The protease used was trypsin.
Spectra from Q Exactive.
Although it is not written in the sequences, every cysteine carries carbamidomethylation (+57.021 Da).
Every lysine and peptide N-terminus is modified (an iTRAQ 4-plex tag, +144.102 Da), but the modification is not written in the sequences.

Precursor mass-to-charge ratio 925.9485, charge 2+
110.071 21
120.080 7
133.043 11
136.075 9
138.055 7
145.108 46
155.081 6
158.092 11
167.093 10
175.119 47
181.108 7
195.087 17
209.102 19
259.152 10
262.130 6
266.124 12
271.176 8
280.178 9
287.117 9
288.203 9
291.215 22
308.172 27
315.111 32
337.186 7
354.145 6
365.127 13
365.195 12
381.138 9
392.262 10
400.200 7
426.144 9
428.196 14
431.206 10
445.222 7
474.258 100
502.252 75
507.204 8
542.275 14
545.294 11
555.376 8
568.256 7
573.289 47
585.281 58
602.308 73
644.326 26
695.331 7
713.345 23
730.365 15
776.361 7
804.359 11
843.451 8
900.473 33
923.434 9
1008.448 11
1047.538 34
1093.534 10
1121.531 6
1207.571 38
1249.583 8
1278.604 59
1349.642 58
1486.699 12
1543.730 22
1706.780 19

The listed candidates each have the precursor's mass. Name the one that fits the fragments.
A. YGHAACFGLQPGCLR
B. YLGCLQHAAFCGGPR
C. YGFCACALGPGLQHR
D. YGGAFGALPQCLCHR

A, which is YGHAACFGLQPGCLR. The matched b and y ions number 21 for A, 3 for B, 5 for C and 6 for D.

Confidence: 99%
Peaks accounted for: a3 (474.258), b3 (502.252), y5 (602.308), y11 (1278.604), y5-NH3 (585.281), y12 (1349.642), b4 (573.289), y1 (175.119), whole tag (145.108), y10 (1207.571), y9 (1047.538), y8 (900.473), internal PGC (315.111), b1 (308.172), b5 (644.326), y6-NH3 (713.345), y14 (1543.730), imm H (110.071), internal HA (209.102), internal GH (195.087), y6 (730.365), internal PGCL (428.196), internal CFG (365.127), internal GHA (266.124), b2 (365.195), y13 (1486.699), b6 (804.359), a4 (545.294), b8 (1008.448), imm C(cam) (133.043), y1-NH3 (158.092), internal GH-CO (167.093), a9 (1093.534), y3-NH3 (431.206), imm Y (136.075), y2 (288.203), a1 (280.178), b10 (1249.583), y7 (843.451), y2-NH3 (271.176), internal HA-CO (181.108), a6 (776.361), imm F (120.080), b9 (1121.531), internal PG (155.081)